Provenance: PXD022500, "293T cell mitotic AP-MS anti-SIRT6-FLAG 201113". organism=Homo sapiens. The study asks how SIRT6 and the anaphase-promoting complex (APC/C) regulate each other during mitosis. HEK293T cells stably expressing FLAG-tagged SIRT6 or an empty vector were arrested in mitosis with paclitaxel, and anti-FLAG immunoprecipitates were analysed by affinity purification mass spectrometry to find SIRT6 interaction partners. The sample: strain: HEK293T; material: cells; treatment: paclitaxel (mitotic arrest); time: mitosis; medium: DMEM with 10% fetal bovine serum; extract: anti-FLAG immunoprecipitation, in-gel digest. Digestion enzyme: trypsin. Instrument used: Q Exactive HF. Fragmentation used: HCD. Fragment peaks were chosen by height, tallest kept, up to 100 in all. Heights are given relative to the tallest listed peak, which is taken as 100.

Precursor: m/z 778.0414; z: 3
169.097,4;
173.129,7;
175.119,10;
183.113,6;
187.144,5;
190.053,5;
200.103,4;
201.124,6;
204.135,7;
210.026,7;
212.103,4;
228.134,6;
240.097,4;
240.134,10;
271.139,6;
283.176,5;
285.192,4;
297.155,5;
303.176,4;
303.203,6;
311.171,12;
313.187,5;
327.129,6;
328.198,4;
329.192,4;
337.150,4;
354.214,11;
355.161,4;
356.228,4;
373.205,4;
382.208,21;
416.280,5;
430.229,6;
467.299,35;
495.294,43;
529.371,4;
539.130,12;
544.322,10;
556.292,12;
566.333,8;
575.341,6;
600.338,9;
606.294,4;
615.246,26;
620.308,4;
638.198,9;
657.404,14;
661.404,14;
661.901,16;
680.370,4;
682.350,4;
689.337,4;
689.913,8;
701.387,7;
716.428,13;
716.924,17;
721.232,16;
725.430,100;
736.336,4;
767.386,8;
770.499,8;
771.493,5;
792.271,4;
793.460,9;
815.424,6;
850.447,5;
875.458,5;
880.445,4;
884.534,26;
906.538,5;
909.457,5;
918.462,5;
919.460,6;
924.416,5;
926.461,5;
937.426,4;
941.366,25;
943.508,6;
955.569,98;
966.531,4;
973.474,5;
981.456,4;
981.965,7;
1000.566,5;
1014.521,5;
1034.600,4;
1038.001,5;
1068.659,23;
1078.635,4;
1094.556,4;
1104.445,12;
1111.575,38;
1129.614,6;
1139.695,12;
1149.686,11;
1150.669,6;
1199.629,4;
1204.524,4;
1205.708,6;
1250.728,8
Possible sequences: not identified